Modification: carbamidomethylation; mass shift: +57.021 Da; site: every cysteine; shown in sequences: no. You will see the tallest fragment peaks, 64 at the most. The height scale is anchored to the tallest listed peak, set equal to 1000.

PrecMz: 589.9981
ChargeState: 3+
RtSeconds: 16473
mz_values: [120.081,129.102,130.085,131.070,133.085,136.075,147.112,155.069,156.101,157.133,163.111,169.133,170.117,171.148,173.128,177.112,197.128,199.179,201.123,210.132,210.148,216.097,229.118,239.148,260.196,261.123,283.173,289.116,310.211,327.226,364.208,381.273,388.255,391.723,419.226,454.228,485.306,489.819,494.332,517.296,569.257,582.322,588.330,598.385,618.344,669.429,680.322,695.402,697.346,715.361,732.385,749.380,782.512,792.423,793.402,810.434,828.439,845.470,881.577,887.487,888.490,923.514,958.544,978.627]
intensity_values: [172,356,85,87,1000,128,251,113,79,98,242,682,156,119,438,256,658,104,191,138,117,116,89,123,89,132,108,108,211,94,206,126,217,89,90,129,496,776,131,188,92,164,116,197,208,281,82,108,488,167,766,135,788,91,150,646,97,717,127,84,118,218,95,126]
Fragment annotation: y1-H2O 129.102, y1-NH3 130.085, y1 147.112, a2 201.123, b2 229.118, y2 260.196, y4 388.255, internal-PQN[+0.9840]L 454.228, y5 517.296, b5 582.322, y6 618.344, b6-NH3 680.322, b6 697.346, y7-NH3 715.361, y7 732.385, b7-H2O 792.423, b7-NH3 793.402, b7 810.434, y8-NH3 828.439, y8 845.470, b8 923.514, y9 958.544
Peptide: DLKPQN[+0.9840]LLINTEGAIK (0.95)
Chemical formula: C78H134N20O26
Intensity explained: 36%
Backbone bonds with an ion: 11 of 15
Source protein: Cyclin-dependent kinase 2 (CDK2, P24941)
Residues: 127-142
Organism: Homo sapiens
Measured neutral mass: 1766.972 Da

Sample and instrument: Sample source (organism): Homo sapiens. Sample conditions: extract: multidrug inhibitor bead kinase enrichment; method: 2 m monolithic silica-C18 column, Q Exactive. The digestion used trypsin. The experiment used HCD for fragmentation.